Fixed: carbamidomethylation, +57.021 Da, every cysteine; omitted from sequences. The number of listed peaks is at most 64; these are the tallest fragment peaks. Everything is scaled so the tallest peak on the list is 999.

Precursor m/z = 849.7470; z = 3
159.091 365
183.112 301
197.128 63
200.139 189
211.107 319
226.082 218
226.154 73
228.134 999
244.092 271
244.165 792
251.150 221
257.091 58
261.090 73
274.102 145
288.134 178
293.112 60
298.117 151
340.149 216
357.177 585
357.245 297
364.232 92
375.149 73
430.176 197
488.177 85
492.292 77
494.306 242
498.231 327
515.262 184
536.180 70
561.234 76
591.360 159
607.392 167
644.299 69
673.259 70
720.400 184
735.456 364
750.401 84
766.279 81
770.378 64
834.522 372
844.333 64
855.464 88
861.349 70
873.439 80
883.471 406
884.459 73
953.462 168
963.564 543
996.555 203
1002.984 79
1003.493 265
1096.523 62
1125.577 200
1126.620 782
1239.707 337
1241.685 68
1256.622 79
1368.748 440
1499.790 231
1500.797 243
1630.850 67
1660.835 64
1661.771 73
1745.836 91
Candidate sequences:
1. LNEWTSADMMELYEVQLHLPK, probability 99%
Modified residues: none | Error: +0.3 ppm | Matched intensity: 70% | Bonds covered: 17 of 20 | Observed mass: 2546.219 Da
Assigned peaks:
159.091,W immonium
200.139,a2
211.107,b2-NH3
226.082,internal-NE-H2O
226.154,y2-H2O
228.134,b2
244.092,internal-NE
244.165,y2
251.150,internal-LH
261.090,internal-ME
274.102,internal-SAD
288.134,internal-WT
293.112,internal-YE
340.149,b3-NH3
357.177,b3
357.245,y3
364.232,internal-LHL
375.149,internal-TSAD
492.292,internal-QLHL
494.306,y4
607.392,y5
644.299,b5
735.456,y6
750.401,y12++
834.522,y7
873.439,y14++
963.564,y8
1002.984,y17++
1126.620,y9
1239.707,y10
1368.748,y11
1499.790,y12
1500.797,y12 isotope
1630.850,y13
1745.836,y14

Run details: In terms of species, the sample is from Homo sapiens. Sample conditions: material: monocyte culture supernatant (secretome); method: SDS-PAGE in-gel digest, nanoLC-MS/MS Q Exactive HCD, label-free. For digestion, trypsin was used. How were the ions fragmented? By HCD.